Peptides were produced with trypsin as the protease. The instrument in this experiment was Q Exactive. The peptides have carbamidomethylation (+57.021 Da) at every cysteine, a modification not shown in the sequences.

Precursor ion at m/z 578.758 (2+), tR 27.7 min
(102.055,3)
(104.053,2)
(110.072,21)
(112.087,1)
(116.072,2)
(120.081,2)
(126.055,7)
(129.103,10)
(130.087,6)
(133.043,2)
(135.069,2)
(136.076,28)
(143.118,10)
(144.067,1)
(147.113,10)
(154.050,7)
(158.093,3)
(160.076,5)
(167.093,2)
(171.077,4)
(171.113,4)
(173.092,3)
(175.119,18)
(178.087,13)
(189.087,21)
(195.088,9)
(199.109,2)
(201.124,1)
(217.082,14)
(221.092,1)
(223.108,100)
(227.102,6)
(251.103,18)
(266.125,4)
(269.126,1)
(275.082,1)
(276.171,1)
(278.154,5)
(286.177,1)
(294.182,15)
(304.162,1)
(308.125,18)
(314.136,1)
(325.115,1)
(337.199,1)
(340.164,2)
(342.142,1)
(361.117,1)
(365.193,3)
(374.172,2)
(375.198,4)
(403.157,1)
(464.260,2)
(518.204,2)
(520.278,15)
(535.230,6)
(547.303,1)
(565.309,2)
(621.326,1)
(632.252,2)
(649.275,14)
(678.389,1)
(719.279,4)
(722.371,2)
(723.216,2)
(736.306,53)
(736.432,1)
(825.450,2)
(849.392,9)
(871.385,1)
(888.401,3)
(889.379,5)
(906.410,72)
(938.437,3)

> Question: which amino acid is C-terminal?
Residue: arginine (R).

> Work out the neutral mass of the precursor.
Take the m/z, subtract 1.00728, multiply what remains by 2, and you get 1155.501 Da.

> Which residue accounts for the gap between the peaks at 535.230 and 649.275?
A residue mass of 114.043, that of asparagine (N), matches the observed gap of 114.045.

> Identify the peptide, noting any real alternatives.
SYGLSNCAER
Probability: 99%
Alternatives: nothing close

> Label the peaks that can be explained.
m/z 223.108: a2
m/z 906.410: y8
m/z 736.306: y6
m/z 136.076: imm. Y
m/z 251.103: b2
m/z 175.119: y1
m/z 308.125: b3
m/z 649.275: y5
m/z 143.118: int. GL-CO
m/z 849.392: y7
m/z 535.230: y4
m/z 889.379: y8-NH3
m/z 375.198: y3
m/z 171.113: int. GL
m/z 719.279: y6-NH3
m/z 102.055: imm. E
m/z 888.401: y8-H2O
m/z 158.093: y1-NH3
m/z 632.252: y5-NH3
m/z 133.043: imm. C(cam)
m/z 518.204: y4-NH3
m/z 275.082: int. NC
m/z 361.117: int. CAE
m/z 304.162: y2
m/z 221.092: int. YG
m/z 201.124: int. LS
m/z 112.087: imm. R-NH3
Probable second peptide in the scan: HGAVVTVTDMK, charge 2, m/z 579.31; its peaks: y1 147.113, b2 195.088, b3 266.125, y2 278.154, b4 365.193, b5 464.260, b6 565.309